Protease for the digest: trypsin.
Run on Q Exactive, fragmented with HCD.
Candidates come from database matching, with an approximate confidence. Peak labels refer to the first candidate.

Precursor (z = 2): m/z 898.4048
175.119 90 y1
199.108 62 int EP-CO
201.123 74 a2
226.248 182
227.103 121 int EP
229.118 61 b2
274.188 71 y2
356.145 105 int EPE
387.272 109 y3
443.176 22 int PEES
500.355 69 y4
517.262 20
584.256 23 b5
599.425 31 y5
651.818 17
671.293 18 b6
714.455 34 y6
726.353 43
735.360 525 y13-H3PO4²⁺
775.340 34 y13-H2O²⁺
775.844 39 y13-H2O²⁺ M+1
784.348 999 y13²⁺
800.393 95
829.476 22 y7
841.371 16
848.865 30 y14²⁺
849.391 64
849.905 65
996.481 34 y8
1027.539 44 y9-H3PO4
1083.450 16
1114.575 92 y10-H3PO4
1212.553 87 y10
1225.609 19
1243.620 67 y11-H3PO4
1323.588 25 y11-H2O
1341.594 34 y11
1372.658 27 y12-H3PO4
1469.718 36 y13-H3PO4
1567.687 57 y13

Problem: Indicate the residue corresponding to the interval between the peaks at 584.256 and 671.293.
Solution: The spacing comes out at 87.037. That corresponds to serine (S), residue mass 87.032.

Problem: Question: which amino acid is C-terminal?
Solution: It is arginine (R).

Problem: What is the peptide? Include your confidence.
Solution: VEPEESES[+79.9663]DDVIIVR
Reliability: 98%

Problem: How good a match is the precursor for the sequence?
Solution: The calculated value is m/z 898.4035, and the resulting error is +1.4 ppm.

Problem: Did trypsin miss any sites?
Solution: No site was missed.

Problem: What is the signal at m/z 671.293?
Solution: At m/z 671.293: b6, corresponding to the first 6 residues (VEPEES), charge 1+.